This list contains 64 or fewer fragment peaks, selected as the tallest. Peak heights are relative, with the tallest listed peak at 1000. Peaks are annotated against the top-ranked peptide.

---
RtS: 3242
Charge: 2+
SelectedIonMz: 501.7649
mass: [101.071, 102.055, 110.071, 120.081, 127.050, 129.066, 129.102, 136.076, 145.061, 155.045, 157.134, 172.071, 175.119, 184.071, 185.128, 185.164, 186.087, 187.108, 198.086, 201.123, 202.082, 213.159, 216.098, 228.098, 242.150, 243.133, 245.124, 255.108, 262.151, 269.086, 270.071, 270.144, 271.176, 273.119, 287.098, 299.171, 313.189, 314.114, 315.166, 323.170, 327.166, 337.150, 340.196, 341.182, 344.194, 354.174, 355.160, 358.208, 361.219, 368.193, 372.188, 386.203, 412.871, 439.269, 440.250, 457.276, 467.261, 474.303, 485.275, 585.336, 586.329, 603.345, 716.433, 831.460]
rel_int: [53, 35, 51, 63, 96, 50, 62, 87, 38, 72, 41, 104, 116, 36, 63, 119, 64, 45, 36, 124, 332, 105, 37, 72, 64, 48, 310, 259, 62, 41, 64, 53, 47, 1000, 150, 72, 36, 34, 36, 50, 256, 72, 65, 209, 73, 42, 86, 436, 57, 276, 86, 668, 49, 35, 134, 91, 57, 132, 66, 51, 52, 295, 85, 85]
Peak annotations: 175.119 (y1 +R), 262.151 (y2 +S), 361.219 (y3 +V), 474.303 (y4 +L), 603.345 (y5 +E), 716.433 (y6 +I), 831.460 (y7 +D), 172.071 (b2 +GN), 287.098 (b3 +D), 245.124 (y2-NH3), 344.194 (y3-NH3), 457.276 (y4-NH3), 585.336 (y5-H2O), 155.045 (b2-NH3), 269.086 (b3-H2O), 270.071 (b3-NH3), 102.055 (imm(E))
Ranked matches: {"GNDIELVSR": "99%"}
Mods: none
Precursor mass error: +1.1 ppm
Intensity explained: 24%
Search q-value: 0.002
Observed mass: 1001.515 Da
Termini: one end was not made by the enzyme

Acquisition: The sample under study is from Arabidopsis thaliana. Bead-bound IP proteins denatured in GdmCl, filter-aided (10 kDa) trypsin digestion, C18 StageTip desalting; nano-LC C18 90 min gradient on Q Exactive Plus, top-20 DDA HCD. The enzyme used for digestion was trypsin. Instrument: Q Exactive Plus (fragmentation by HCD).